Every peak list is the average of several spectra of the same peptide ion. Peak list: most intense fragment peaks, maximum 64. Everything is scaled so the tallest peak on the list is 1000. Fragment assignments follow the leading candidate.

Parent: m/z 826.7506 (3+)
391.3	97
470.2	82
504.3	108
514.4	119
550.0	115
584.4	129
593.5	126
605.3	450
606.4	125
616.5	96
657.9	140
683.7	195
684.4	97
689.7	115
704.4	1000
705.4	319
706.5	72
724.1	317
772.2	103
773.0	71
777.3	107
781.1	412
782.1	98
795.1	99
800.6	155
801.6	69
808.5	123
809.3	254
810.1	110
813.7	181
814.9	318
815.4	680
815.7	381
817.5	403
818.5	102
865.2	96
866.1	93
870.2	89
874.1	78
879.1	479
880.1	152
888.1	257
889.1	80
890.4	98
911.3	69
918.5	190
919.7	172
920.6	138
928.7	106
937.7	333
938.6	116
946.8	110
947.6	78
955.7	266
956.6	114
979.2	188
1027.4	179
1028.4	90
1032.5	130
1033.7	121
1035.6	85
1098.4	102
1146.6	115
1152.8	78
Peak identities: y3+ +TDR 391.3, y4+ +I 504.3, y5+ +T 605.3, y6+ +V 704.4, y7+ +I 817.5, y8+ +T 918.5, y9+ +N 1032.5, y10+ +N 1146.6, y14++ 795.1, y17++ +AHI 955.7, b5+ 470.2, b8+ +VAH 777.3, b9+ +I 890.4, b10+ +H 1027.4, b10++ 514.4, b11++ +A 550.0, b12++ +S 593.5, b14++ +FN 724.1, b15++ +N 781.1, b17++ +TI 888.1, b18++ +V 937.7, b22++ 1152.8, b12-H2O++ 584.4, b13-H2O++ 657.9, b17-H2O++ 879.1, b20-H2O++ 1035.6, y5+ M+1 606.4, y6+ M+1 705.4, y7+ M+1 818.5, b10+ M+1 1028.4
Peptide: Q(pyro)VSDGVAHIHASFNNTIVTITDR
Confidence in the match: 99%
Mods: cyclisation to pyroglutamate on Q1
Elemental formula: C107H168N32O36
Taxon: Escherichia coli
Residues the ladder does not order: Q1-G5, A7-H8, T21-D22

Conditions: Taxonomy: Escherichia coli. Method used for fragmentation: CID. Fragment tolerance: 0.5 m/z.